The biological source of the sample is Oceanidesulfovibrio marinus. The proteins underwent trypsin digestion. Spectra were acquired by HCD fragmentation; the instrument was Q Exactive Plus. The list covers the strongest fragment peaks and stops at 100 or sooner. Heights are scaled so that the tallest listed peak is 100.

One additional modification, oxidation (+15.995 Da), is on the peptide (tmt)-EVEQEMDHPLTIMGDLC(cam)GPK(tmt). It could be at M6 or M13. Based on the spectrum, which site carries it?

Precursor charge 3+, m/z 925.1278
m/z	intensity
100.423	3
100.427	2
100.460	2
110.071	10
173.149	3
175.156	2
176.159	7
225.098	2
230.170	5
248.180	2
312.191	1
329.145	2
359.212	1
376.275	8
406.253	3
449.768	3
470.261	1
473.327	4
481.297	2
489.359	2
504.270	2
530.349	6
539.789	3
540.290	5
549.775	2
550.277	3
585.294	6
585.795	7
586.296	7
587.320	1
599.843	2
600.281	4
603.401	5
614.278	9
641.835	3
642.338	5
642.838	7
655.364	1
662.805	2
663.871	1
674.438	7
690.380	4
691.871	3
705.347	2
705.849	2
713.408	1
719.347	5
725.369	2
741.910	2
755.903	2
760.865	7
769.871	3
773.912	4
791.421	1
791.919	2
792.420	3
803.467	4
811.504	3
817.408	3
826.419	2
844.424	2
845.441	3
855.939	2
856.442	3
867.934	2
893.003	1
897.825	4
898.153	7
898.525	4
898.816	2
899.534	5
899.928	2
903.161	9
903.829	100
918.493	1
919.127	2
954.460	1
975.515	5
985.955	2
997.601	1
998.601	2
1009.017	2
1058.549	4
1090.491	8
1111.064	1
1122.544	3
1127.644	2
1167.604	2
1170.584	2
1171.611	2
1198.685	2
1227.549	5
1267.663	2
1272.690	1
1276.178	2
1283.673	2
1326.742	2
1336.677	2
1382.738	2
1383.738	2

The location is M13: (tmt)-EVEQEMDHPLTIM(ox)GDLC(cam)GPK(tmt). The modification must be on M13, not on M6, to fit b8^2+ at 614.278, b7 at 1090.491 and b8 at 1227.549.

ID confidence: 99%
Ions assigned: 376.275 -> y1 | 473.327 -> y2 | 530.349 -> y3 | 690.380 -> y4 | 803.467 -> y5 | 918.493 -> y6 | 975.515 -> y7 | 1122.544 -> y8 | 1336.677 -> y10 | 773.912 -> y12^2+ | 359.212 -> b1 | 587.320 -> b3 | 844.424 -> b5 | 1090.491 -> b7 | 1227.549 -> b8 | 614.278 -> b8^2+ | 662.805 -> b9^2+ | 719.347 -> b10^2+ | 769.871 -> b11^2+ | 826.419 -> b12^2+ | 899.928 -> b13^2+ | 985.955 -> b15^2+ | 1058.549 -> y8-CH4SO | 741.910 -> y12-CH4SO^2+ | 760.865 -> b11-H2O^2+ | 817.408 -> b12-H2O^2+ | 919.127 -> p-H2O^3+ | 312.191 -> int(PLT) | 110.071 -> imm H | 230.170 -> tag ion